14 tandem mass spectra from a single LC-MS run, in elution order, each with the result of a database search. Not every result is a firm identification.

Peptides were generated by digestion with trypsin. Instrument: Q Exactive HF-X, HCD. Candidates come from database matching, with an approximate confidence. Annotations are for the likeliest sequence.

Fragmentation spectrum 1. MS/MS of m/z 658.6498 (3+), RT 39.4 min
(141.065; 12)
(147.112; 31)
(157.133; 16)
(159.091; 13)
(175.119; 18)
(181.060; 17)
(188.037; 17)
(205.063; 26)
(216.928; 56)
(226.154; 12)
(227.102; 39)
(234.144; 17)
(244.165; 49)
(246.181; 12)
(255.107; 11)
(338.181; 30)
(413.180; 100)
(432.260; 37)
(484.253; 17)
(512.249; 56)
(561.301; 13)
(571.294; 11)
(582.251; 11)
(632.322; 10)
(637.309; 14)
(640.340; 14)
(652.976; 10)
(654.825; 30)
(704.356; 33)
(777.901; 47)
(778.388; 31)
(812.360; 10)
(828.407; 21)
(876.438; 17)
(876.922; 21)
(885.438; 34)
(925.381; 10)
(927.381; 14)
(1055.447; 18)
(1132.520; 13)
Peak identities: 141.065 b2-CH4SO, 147.112 y1, 205.063 b2, 226.154 y2-H2O, 244.165 y2, 255.107 b3-CH4SO, 637.309 p-CH4SO+++, 652.976 p-NH3+++, 654.825 y12++, 704.356 y13++, 777.901 y14++, 828.407 y15++, 876.438 y16-H2O++, 876.922 y16-NH3++, 885.438 y16++, 925.381 y9-NH3
Proposed sequence: GM[Oxidation]NTFVLRPHC[Carbamidomethyl]GEAGSPK (90%)
Chemical formula: C83H132N26O26S2 | Error: +1.4 ppm | Backbone bonds with an ion: 7 of 17 | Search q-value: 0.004 | Neutral mass: 1972.928 Da

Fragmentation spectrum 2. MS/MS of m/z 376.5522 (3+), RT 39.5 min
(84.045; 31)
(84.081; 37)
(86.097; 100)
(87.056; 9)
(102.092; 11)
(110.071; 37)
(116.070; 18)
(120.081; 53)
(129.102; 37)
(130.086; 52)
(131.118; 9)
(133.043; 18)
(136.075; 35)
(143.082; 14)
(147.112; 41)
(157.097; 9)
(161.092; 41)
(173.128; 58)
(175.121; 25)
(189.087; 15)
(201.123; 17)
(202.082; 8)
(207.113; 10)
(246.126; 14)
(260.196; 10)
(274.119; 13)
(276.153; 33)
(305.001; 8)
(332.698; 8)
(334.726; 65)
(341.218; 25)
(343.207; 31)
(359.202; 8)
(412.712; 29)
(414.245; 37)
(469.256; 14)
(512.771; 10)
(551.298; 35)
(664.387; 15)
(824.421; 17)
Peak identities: 84.081 K-NH3 immonium, 86.097 L/I immonium, 87.056 N immonium, 110.071 H immonium, 129.102 y1-H2O, 130.086 y1-NH3, 147.112 y1, 260.196 y2
Proposed sequence: TTSNIHTLIK (60%); else none of these (40%)
Neutral mass: 1126.635 Da
Further peaks fit a co-eluting peptide: TSIC[Carbamidomethyl]LHAPAR, charge 3, m/z 375.87; its peaks: 175.121 y1, 189.087 b2, 343.207 y3, 414.245 y4, 664.387 y6, 824.421 y7

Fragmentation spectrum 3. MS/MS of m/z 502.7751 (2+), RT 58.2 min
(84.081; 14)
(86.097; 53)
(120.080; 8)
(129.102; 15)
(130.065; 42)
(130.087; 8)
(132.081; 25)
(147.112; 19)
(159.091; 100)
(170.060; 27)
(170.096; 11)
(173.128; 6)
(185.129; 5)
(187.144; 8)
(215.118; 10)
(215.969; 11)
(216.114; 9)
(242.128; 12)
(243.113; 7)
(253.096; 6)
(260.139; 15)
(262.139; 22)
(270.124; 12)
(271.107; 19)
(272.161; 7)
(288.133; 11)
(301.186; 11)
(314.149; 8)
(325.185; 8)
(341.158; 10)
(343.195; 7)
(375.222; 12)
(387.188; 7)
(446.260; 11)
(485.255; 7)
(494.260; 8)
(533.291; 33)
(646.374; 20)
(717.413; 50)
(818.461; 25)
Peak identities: 84.081 K-NH3 immonium, 86.097 L/I immonium, 129.102 y1-H2O, 130.087 y1-NH3, 147.112 y1, 159.091 W immonium, 185.129 int(AI), 215.118 y4-NH3++, 260.139 a2, 262.139 y2, 270.124 b2-H2O, 272.161 int(AIS), 288.133 b2, 341.158 b3-H2O, 343.195 int(AISA), 375.222 y3, 387.188 int(SALD), 446.260 y4, 494.260 p-NH3++, 533.291 y5, 646.374 y6, 717.413 y7, 818.461 y8
Proposed sequence: WTAISALDK (99%)
Chemical formula: C46H73N11O14 | Error: +1.8 ppm | Backbone bonds with an ion: 8 of 8 | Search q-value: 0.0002 | Neutral mass: 1003.536 Da

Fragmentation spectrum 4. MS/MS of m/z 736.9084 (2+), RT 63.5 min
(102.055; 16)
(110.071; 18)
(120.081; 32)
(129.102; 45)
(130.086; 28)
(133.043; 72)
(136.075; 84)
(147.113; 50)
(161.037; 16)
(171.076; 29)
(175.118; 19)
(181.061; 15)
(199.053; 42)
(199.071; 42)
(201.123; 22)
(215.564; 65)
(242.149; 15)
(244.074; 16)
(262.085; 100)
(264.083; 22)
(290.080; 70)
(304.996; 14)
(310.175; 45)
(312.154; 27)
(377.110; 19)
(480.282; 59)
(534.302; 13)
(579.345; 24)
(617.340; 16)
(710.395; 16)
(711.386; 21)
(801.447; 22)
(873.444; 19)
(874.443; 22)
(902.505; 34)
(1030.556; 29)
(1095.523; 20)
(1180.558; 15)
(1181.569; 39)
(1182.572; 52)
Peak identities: 102.055 E immonium, 175.118 y1, 201.123 b2, 312.154 b3-H2O, 617.340 y5, 801.447 y7, 902.505 y8, 1030.556 y9
Proposed sequence: ISELQTALNISQR (90%)
Chemical formula: C62H109N19O22 | Error: +1.9 ppm | Backbone bonds with an ion: 6 of 12 | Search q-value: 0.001 | Neutral mass: 1471.802 Da

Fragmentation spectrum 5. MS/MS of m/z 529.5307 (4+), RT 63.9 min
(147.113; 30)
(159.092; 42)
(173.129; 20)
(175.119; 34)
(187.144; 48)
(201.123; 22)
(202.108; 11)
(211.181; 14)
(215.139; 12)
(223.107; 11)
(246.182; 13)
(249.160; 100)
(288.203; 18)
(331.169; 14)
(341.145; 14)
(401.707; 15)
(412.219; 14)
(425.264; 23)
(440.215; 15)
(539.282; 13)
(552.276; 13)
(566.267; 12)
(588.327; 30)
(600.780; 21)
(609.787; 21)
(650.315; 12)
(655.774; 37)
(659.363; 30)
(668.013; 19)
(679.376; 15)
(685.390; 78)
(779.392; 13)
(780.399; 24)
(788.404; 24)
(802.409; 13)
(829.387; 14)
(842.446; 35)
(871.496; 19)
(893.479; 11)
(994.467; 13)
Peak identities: 147.113 y1, 159.092 W immonium, 173.129 y3++, 201.123 b2, 246.182 y2, 341.145 int(PGEG), 440.215 int(PGEGV), 539.282 int(PGEGVV), 588.327 y6, 668.013 y19+++, 685.390 y7, 871.496 y9
Proposed sequence: ISDWAHIVNAHSVPGEGVVK (90%)
Chemical formula: C95H147N27O28 | Error: +1.3 ppm | Backbone bonds with an ion: 8 of 19 | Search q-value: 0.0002 | Neutral mass: 2114.094 Da

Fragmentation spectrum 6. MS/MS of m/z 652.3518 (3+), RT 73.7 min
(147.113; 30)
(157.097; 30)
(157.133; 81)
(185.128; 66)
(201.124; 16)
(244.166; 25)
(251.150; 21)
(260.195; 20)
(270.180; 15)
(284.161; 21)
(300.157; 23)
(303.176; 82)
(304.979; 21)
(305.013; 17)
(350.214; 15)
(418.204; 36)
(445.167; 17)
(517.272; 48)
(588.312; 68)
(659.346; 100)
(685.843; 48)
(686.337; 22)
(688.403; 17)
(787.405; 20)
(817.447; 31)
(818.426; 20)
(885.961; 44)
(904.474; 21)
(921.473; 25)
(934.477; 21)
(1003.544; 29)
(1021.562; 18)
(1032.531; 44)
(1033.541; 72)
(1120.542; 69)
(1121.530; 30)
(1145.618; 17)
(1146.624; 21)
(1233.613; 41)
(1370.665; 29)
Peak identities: 157.133 a2, 185.128 b2, 244.166 a3, 251.150 int(HL), 300.157 int(LGE), 303.176 y3, 418.204 y4, 517.272 y5, 588.312 y6, 659.346 y7, 685.843 y13++, 787.405 y8, 818.426 b16-NH3++, 885.961 y17++, 921.473 y18++, 934.477 y9, 1003.544 b10-H2O, 1021.562 b10, 1120.542 y11, 1233.613 y12, 1370.665 y13
Proposed sequence: LASTLVHLGEFQAAVDGAR (99%)
Chemical formula: C86H139N25O27 | Error: +3.2 ppm | Backbone bonds with an ion: 12 of 18 | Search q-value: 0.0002 | Neutral mass: 1954.034 Da

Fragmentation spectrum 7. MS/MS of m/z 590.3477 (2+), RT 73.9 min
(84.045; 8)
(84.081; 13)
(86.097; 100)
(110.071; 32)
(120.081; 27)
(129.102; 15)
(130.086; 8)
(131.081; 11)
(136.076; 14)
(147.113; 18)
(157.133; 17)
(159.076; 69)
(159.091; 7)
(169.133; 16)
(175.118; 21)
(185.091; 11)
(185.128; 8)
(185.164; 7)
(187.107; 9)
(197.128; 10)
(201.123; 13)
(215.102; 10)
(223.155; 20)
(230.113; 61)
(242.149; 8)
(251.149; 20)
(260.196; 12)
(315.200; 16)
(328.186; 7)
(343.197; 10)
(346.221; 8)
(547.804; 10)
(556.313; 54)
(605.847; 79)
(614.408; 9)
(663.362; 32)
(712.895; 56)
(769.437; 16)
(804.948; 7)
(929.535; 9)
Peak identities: 84.081 K-NH3 immonium, 86.097 L/I immonium, 110.071 H immonium, 129.102 y1-H2O, 130.086 y1-NH3, 147.113 y1, 159.091 W immonium, 223.155 a2, 251.149 b2, 260.196 y2, 346.221 b3-H2O, 929.535 y8
Proposed sequence: HLLWIAADLK (90%)
Chemical formula: C57H90N14O13 | Error: -0.3 ppm | Backbone bonds with an ion: 3 of 9 | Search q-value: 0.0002 | Neutral mass: 1178.681 Da

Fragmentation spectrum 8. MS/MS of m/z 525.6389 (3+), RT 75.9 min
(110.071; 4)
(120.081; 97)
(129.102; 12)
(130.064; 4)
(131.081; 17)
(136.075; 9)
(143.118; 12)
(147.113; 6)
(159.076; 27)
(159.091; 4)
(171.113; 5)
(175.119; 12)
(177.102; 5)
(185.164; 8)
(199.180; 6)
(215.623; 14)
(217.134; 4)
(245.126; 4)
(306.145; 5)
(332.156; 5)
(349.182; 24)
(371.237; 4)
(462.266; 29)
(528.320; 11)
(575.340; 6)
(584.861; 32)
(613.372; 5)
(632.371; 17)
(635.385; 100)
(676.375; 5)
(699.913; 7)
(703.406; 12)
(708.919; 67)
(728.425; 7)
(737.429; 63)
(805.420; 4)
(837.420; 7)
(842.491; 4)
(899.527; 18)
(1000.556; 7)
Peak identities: 120.081 F immonium, 131.081 a2, 143.118 int(VA-CO), 159.076 b2, 171.113 int(VA), 175.119 y1, 245.126 y2-NH3, 306.145 b3, 332.156 y3-NH3, 349.182 y3, 371.237 int(TLR), 462.266 y4, 528.320 y10++, 584.861 y11++, 632.371 y6, 635.385 y12++, 676.375 b6, 699.913 y13-H2O++, 703.406 y7, 708.919 y13++, 728.425 y14-H2O++, 737.429 y14++, 899.527 y9, 1000.556 b10
Proposed sequence: TGFTLRPVAGLLSSR (99%)
Chemical formula: C70H119N21O20 | Error: +0.5 ppm | Backbone bonds with an ion: 12 of 14 | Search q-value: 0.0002 | Neutral mass: 1573.895 Da

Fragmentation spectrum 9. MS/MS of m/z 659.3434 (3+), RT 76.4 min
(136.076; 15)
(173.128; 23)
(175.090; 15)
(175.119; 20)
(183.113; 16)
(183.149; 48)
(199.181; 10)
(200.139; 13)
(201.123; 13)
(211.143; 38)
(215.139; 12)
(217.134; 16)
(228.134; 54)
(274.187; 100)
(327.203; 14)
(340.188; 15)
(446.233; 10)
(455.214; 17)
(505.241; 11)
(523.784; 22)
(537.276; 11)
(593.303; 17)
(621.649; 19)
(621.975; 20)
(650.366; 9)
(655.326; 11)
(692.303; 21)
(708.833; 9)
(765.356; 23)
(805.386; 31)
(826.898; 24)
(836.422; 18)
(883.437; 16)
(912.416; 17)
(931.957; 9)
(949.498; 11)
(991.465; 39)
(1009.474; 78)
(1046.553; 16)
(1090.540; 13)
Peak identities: 173.128 int(VT-CO), 175.119 y1, 183.113 int(VT-H2O), 183.149 a2, 200.139 int(AK), 201.123 int(VT), 211.143 b2, 274.187 y2, 340.188 int(PLE), 446.233 y4, 455.214 int(PLED), 505.241 y9++, 593.303 y5, 621.649 y17+++, 655.326 y12++, 765.356 y7, 826.898 y15++, 883.437 y16++, 912.416 y8, 931.957 y17++, 991.465 y9-H2O, 1009.474 y9
Proposed sequence: IPLEDVTAKPFGDFGDVR (99%)
Chemical formula: C90H138N22O28 | Error: +1.7 ppm | Backbone bonds with an ion: 11 of 17 | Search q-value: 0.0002 | Neutral mass: 1975.008 Da

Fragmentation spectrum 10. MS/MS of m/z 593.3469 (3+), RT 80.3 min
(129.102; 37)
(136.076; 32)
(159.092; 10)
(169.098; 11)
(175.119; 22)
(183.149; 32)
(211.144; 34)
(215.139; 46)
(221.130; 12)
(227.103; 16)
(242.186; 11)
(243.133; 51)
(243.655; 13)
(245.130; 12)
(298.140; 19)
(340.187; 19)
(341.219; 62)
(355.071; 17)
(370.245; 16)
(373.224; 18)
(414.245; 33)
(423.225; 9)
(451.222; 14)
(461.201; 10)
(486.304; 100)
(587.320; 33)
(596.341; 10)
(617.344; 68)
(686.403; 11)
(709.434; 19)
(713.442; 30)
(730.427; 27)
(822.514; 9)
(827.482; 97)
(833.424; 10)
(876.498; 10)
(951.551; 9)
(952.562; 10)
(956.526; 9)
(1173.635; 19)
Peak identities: 175.119 y1, 183.149 int(PL-CO), 211.144 int(PL), 215.139 int(TI), 227.103 int(PE), 242.186 b2, 243.133 int(EL), 243.655 y4++, 245.130 int(LM), 340.187 int(PEL), 370.245 b3, 414.245 y7++, 486.304 y4, 596.341 b5, 617.344 y5, 730.427 y6, 822.514 b7, 827.482 y7, 951.551 b8, 952.562 b8 iso1, 956.526 y8
Proposed sequence: LKQPELLEPLMPTIR (99%)
Chemical formula: C81H140N20O22S | Error: +1.0 ppm | Backbone bonds with an ion: 9 of 14 | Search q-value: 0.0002 | Neutral mass: 1777.019 Da

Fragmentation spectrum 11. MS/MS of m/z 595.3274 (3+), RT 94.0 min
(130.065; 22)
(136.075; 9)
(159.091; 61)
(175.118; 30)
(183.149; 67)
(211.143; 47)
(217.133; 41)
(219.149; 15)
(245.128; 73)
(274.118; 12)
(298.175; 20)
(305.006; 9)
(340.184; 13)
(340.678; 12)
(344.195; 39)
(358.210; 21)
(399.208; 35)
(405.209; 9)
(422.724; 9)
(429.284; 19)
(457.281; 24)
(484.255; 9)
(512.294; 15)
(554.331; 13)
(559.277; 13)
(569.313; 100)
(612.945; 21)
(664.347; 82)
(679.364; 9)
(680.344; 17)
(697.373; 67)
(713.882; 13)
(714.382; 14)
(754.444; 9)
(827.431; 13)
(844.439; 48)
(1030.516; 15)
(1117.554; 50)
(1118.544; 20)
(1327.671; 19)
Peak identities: 159.091 W immonium, 175.118 y1, 183.149 a2, 211.143 b2, 217.133 int(PF-CO), 245.128 int(PF), 274.118 int(SW), 298.175 int(PIS), 340.184 y6-H2O++, 340.678 y6-NH3++, 344.195 int(PFV), 358.210 b3, 399.208 y3, 422.724 y7++, 429.284 a4, 457.281 b4, 484.255 int(PISW), 512.294 y4, 554.331 b5, 559.277 y9++, 569.313 y5, 664.347 y11++, 679.364 y6-H2O, 680.344 y6-NH3, 697.373 y6, 713.882 y12++, 714.382 y12++ iso1, 754.444 b7, 844.439 y7, 1030.516 y8, 1117.554 y9
Proposed sequence: LPFVPISWFQGLSHR (99%)
Chemical formula: C87H126N22O19 | Error: +1.9 ppm | Backbone bonds with an ion: 12 of 14 | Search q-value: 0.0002 | Neutral mass: 1782.960 Da

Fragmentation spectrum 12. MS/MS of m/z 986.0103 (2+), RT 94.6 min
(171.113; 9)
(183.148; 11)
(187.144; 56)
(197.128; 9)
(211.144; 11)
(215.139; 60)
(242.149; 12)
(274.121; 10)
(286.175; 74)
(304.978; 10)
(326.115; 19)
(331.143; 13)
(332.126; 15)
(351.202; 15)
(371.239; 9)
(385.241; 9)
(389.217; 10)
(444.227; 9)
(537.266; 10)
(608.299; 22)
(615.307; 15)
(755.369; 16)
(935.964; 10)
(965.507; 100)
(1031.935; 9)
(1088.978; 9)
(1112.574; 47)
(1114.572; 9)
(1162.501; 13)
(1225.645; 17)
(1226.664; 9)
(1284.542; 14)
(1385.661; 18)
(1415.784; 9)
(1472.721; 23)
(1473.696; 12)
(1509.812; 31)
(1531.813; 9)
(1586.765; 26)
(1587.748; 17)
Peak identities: 171.113 int(AV), 183.148 int(PL-CO), 187.144 a2, 197.128 b2-H2O, 211.144 int(PL), 215.139 b2, 274.121 int(C[Carbamidomethyl]L), 286.175 b3, 351.202 y3, 385.241 b4, 537.266 y5, 608.299 y6, 615.307 int(PLFAAD), 755.369 y7, 965.507 y9, 1112.574 y10, 1225.645 y11, 1472.721 y13, 1586.765 y14
Proposed sequence: TIAVNSC[Carbamidomethyl]LFPLFAADGFK (99%)
Chemical formula: C92H139N21O25S | Error: +4.5 ppm | Backbone bonds with an ion: 11 of 17 | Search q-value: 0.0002 | Neutral mass: 1970.006 Da

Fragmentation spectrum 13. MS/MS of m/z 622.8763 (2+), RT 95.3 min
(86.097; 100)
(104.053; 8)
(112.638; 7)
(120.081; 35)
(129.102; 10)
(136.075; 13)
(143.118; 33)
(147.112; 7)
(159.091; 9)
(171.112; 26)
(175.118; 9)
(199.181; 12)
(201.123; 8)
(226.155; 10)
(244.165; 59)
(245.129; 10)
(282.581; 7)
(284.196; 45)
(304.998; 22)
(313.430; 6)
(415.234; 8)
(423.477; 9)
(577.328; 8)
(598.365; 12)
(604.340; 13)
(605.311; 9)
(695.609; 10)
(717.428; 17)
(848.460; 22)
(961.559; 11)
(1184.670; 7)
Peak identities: 86.097 L/I immonium, 104.053 M immonium, 120.081 F immonium, 129.102 y1-H2O, 143.118 a2, 147.112 y1, 171.112 b2, 226.155 y2-H2O, 244.165 y2, 245.129 int(LM), 284.196 b3, 604.340 y6, 717.428 y7, 848.460 y8, 961.559 y9
Proposed sequence: GILLMLFGGVPK (99%)
Chemical formula: C60H101N13O13S | Error: +1.4 ppm | Backbone bonds with an ion: 7 of 11 | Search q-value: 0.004 | Neutral mass: 1243.738 Da

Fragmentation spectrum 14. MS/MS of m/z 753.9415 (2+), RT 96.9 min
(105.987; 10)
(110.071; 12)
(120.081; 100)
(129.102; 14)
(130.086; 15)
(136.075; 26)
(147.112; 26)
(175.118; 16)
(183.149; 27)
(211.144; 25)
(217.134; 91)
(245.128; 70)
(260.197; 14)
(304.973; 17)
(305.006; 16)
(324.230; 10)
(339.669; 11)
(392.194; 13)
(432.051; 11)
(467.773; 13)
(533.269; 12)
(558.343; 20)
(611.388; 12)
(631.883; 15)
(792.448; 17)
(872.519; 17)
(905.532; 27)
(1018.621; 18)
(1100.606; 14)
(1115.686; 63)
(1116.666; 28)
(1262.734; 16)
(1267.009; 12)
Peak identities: 120.081 F immonium, 129.102 y1-H2O, 130.086 y1-NH3, 147.112 y1, 183.149 int(PI-CO), 211.144 int(PI), 217.134 a2, 245.128 b2, 260.197 y2, 392.194 b3, 558.343 y10++, 631.883 y11++, 792.448 y7, 905.532 y8, 1018.621 y9, 1100.606 b10, 1115.686 y10, 1262.734 y11
Proposed sequence: FPFPILINSAFLK (99%)
Chemical formula: C77H115N15O16 | Error: +2.5 ppm | Backbone bonds with an ion: 8 of 12 | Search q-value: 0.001 | Neutral mass: 1505.868 Da